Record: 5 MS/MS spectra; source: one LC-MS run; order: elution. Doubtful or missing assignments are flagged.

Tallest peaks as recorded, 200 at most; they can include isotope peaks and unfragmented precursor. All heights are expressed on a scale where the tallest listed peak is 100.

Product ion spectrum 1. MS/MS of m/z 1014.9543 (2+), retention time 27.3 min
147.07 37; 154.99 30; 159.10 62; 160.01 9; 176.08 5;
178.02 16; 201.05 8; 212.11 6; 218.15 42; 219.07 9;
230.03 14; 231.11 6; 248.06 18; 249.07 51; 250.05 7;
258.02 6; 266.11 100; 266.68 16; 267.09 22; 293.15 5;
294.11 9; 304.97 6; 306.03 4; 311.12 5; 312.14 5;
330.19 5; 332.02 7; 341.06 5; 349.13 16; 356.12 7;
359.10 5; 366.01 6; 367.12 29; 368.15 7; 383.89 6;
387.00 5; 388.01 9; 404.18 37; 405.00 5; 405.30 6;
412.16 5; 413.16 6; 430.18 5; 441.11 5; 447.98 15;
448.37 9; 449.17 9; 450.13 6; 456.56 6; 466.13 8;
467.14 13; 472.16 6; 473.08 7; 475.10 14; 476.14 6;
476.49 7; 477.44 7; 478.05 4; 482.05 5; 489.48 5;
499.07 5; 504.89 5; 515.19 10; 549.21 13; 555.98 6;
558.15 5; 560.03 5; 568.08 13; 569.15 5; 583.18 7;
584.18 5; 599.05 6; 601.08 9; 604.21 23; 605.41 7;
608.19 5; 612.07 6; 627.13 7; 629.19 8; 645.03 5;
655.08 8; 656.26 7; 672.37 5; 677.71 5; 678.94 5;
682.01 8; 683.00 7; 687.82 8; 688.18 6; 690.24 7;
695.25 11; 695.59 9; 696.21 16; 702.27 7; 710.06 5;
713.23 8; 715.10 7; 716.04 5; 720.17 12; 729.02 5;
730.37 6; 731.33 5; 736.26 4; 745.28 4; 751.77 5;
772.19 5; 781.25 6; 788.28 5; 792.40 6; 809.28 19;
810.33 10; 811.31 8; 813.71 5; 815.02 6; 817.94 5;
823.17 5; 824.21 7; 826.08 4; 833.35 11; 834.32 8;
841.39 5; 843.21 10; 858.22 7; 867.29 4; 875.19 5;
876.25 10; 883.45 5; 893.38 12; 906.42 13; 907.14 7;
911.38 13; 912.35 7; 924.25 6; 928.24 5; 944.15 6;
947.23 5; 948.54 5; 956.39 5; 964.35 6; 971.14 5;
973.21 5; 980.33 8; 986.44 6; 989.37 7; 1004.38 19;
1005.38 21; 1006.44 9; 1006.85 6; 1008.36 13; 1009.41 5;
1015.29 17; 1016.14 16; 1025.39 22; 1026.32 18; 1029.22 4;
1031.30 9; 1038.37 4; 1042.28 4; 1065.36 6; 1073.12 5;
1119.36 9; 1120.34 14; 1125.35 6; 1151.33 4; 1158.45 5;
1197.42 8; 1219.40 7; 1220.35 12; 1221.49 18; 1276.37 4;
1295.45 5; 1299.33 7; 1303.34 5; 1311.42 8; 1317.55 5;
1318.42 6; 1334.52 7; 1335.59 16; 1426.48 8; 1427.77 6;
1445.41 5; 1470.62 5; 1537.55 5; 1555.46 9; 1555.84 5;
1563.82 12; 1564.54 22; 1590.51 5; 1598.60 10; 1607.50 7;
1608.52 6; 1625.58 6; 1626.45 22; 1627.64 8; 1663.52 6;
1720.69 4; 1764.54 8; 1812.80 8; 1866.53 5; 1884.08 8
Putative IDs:
- HQTVTQNTN[+0.9840]GNNDEAWAK (75%)
- HQTVTQN[+0.9840]TNGNNDEAWAK (15%)
Peaks accounted for (best match):
  147.07 y1
  159.10 immonium W
  201.05 y2-NH3
  218.15 y2
  248.06 b2-H2O
  249.07 b2-NH3
  266.11 b2
  349.13 b3-H2O
  367.12 b3
  368.15 b3 iso1
  404.18 y3
  405.00 y3 iso1
  466.13 b4
  475.10 y4
  549.21 b5-H2O
  604.21 y5
  605.41 y5 iso1
  695.25 b6
  702.27 y6-NH3
  713.23 b13++
  781.25 a7
  792.40 b7-NH3
  809.28 b7
  810.33 b7 iso1
  833.35 y7
  893.38 b8-NH3
  906.42 b16++
  986.44 y9-H2O
  1004.38 y9
  1008.36 b9-NH3
  1009.41 b9-NH3 iso1
  1025.39 b9
  1026.32 b9 iso1
  1119.36 y10
  1220.35 y11
  1334.52 y12
  1537.55 b14-NH3
  1625.58 b15

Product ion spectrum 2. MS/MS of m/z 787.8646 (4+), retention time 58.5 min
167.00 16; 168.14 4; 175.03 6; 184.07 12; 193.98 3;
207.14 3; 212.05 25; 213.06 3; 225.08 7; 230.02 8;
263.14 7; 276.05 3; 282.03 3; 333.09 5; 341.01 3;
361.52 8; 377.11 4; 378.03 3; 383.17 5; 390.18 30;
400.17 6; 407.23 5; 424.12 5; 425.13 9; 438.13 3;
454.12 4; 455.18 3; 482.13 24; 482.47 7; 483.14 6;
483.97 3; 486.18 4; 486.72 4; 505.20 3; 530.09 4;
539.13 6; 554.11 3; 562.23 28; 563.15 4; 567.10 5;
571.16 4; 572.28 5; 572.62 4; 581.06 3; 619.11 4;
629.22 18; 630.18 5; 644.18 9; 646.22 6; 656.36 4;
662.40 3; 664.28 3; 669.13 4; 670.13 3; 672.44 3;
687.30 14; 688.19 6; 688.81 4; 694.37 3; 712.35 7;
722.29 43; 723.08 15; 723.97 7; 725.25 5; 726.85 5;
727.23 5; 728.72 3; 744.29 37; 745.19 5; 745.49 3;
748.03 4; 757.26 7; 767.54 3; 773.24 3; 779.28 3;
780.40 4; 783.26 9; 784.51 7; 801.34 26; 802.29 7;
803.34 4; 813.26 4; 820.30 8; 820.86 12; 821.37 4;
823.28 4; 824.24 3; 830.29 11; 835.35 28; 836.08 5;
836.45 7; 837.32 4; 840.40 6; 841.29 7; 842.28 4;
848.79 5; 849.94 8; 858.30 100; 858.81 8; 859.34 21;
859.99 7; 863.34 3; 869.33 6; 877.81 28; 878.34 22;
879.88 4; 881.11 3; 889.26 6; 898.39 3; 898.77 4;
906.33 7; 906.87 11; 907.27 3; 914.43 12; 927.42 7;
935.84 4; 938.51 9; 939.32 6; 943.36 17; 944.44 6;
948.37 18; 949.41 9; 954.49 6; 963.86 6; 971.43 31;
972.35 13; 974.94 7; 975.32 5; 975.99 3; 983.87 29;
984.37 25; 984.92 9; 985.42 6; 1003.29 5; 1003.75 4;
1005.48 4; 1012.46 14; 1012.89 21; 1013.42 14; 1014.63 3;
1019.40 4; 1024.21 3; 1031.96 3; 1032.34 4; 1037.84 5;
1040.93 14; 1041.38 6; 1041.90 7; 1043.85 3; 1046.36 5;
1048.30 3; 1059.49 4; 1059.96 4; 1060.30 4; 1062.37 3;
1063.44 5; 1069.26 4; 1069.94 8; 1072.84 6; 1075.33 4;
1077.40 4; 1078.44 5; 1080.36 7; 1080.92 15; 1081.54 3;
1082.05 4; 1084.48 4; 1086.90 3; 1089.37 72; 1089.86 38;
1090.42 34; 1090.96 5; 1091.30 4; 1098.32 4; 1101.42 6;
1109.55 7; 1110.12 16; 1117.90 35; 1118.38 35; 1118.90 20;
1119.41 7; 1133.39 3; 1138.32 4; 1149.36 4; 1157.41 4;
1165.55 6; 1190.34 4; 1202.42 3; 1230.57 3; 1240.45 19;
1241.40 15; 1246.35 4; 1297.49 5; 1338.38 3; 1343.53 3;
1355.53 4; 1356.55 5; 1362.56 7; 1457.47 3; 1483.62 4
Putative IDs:
- [+57.0215]-HSTVFDNLPNPDDRKDYELLC[+57.0215]GDNTR (25%)
- H[+57.0215]STVFDNLPNPDDRKDYELLC[+57.0215]GDNTR (20%)
- HSTVFD[+57.0215]NLPNPDDRKDYELLC[+57.0215]GDNTR (20%)
Peaks accounted for (best match):
  167.00 a1
  175.03 y1
  276.05 y2
  361.52 y6++
  383.17 b3
  390.18 y3
  482.13 b4
  505.20 y4
  562.23 y5
  563.15 y5 iso1
  629.22 b5
  630.18 b5 iso1
  722.29 y6
  744.29 b6
  745.19 b6 iso1
  820.86 y13++
  830.29 a7
  835.35 y7
  858.30 b7
  877.81 y14++
  948.37 y8
  949.41 y8 iso1
  971.43 b8
  972.35 b8 iso1
  983.87 y16++
  1040.93 y17++
  1077.40 y9
  1080.92 y18-NH3++ or y18-H2O++
  1089.37 y18++
  1240.45 y10
  1241.40 y10 iso1
  1355.53 y11
  1483.62 y12

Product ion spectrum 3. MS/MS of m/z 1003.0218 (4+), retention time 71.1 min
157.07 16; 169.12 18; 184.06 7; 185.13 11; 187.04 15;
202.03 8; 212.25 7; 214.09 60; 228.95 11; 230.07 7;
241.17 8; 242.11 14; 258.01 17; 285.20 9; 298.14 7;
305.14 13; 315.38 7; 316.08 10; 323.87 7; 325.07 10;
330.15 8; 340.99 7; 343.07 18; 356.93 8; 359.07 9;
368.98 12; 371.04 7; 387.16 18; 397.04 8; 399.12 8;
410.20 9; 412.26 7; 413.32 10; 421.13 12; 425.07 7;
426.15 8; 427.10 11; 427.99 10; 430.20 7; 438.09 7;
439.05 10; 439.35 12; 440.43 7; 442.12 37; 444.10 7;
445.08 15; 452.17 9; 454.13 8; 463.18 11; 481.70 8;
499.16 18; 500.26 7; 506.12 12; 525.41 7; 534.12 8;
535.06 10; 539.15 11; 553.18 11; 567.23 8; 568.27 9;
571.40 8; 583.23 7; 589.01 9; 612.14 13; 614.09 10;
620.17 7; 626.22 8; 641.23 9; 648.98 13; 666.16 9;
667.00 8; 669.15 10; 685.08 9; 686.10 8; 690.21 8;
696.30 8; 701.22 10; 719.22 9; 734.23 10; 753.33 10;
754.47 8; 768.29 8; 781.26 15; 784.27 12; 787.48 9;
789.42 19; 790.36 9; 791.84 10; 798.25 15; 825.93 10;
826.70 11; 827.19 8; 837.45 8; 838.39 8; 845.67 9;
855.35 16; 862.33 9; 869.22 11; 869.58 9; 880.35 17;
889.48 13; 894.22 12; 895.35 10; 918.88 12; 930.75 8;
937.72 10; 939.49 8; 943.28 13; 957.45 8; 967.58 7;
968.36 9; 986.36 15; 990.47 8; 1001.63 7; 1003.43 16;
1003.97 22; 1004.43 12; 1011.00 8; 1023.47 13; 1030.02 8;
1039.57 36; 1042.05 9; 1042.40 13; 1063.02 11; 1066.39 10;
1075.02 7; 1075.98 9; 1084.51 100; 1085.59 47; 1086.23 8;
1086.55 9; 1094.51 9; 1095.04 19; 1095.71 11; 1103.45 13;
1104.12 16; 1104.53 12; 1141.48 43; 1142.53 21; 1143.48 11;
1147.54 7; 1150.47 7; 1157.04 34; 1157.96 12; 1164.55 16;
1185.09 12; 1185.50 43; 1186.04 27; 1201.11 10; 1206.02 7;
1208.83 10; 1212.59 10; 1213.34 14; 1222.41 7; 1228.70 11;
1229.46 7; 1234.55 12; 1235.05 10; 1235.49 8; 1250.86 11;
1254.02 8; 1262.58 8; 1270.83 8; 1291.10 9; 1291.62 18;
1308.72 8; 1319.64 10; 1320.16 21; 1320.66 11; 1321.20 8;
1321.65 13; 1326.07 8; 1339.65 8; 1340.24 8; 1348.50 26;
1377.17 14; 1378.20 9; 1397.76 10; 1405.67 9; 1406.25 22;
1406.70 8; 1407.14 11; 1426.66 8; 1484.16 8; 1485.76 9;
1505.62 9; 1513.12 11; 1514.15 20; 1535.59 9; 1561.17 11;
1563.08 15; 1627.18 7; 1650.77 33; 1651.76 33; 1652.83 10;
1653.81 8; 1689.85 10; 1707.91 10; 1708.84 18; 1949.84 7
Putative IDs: no confident match

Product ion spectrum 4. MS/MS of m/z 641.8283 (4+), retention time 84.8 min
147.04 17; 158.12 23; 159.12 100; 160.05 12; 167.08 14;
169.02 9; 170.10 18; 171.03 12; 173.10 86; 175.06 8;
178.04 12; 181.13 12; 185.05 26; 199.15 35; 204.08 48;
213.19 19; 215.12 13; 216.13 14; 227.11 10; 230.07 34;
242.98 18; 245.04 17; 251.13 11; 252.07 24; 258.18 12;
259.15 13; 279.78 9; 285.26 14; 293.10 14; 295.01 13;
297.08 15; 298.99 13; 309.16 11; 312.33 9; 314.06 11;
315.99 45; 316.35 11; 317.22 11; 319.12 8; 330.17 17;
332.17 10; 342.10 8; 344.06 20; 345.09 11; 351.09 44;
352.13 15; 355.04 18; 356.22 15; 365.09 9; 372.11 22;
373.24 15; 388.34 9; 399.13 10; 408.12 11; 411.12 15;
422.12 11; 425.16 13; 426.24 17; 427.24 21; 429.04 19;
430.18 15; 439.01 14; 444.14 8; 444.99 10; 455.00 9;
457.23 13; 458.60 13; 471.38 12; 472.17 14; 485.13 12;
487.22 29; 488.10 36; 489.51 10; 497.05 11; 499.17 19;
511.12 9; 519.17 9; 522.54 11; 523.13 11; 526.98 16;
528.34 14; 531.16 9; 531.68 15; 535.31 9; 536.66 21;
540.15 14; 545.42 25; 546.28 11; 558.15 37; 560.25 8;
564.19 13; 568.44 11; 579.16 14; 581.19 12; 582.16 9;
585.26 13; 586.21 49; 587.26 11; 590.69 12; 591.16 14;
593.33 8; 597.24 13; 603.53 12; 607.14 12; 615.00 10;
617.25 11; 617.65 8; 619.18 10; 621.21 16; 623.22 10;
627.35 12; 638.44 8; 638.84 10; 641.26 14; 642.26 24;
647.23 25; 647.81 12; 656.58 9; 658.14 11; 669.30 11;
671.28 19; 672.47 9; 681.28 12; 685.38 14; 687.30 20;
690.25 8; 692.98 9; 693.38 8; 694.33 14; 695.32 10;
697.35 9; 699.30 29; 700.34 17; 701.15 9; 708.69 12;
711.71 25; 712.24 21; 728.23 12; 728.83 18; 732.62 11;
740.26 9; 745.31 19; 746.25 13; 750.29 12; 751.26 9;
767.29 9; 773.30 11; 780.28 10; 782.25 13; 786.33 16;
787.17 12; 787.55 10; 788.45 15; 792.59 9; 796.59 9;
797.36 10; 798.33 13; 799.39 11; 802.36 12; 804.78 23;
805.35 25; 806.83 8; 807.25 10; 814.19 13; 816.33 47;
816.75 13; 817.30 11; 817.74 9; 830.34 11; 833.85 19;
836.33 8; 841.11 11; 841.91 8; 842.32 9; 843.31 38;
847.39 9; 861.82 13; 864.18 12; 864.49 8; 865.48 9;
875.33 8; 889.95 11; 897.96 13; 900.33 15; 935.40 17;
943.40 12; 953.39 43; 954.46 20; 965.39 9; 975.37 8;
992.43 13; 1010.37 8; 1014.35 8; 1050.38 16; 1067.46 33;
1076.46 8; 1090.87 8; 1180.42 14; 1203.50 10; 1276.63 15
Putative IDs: unknown

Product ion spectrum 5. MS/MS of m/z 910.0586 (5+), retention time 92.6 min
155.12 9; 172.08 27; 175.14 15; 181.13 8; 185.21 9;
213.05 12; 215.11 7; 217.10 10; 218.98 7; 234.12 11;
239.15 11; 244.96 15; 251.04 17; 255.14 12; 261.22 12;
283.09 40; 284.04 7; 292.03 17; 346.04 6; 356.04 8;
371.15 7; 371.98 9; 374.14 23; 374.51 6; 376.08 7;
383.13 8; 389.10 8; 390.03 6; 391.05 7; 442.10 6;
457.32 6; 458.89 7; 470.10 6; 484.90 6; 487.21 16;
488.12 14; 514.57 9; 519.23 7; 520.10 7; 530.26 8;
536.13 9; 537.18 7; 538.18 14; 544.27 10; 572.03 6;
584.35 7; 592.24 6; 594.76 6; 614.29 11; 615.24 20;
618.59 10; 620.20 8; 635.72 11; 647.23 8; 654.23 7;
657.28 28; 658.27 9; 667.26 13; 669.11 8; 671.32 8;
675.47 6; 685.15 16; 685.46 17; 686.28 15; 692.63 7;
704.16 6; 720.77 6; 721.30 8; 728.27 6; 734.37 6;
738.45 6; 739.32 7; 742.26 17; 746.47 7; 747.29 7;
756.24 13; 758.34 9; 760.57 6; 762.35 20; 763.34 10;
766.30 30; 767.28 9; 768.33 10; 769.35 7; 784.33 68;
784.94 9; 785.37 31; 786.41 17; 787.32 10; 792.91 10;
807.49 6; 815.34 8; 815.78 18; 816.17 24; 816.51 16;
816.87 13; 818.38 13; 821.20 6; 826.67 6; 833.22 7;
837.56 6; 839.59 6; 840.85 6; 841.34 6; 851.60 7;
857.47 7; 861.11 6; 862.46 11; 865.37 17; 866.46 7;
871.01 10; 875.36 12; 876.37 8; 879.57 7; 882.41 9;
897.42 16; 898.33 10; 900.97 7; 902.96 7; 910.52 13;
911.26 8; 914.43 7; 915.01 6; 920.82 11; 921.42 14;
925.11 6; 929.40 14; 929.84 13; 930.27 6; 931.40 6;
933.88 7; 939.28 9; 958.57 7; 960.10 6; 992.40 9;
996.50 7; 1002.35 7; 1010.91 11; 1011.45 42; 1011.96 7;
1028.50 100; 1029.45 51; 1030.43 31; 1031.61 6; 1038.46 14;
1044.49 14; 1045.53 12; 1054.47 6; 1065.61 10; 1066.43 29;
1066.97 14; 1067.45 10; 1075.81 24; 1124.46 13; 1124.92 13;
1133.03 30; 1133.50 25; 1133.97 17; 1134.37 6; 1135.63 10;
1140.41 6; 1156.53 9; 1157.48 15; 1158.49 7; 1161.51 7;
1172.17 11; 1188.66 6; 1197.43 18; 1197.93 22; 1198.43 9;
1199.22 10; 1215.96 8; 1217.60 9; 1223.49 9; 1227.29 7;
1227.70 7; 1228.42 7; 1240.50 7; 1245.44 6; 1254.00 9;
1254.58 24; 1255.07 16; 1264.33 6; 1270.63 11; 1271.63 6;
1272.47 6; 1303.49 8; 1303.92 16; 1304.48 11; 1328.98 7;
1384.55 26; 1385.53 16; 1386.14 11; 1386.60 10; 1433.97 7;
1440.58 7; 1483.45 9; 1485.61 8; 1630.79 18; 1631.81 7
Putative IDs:
- LHTDAFVPGQPFELQFLVLEN[+0.9840]EYQVFVNNKPIC[+57.0215]QFAHR (50%)
- LHTDAFVPGQPFELQFLVLENEYQ[+0.9840]VFVNNKPIC[+57.0215]QFAHR (40%)
Peaks accounted for (best match):
  175.14 y1
  251.04 b2
  383.13 y3
  530.26 y4
  538.18 b5
  657.28 a6
  658.27 y5
  667.26 b6-H2O
  766.30 b7-H2O
  767.28 b7-H2O iso1
  784.33 b7
  818.38 y6
  931.40 y7
  1028.50 y8
  1029.45 y8 iso1
  1038.46 a10
  1066.43 b10
  1156.53 y9
  1197.43 y19++
  1199.22 b21++
  1254.00 y20++
  1270.63 y10
  1271.63 y10 iso1
  1384.55 y11
  1385.53 y11 iso1
  1630.79 y13
  1631.81 y13 iso1

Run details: The proteins had been digested by trypsin. Fragmentation was carried out by HCD. MS2 resolution: low (0.5 m/z tolerance).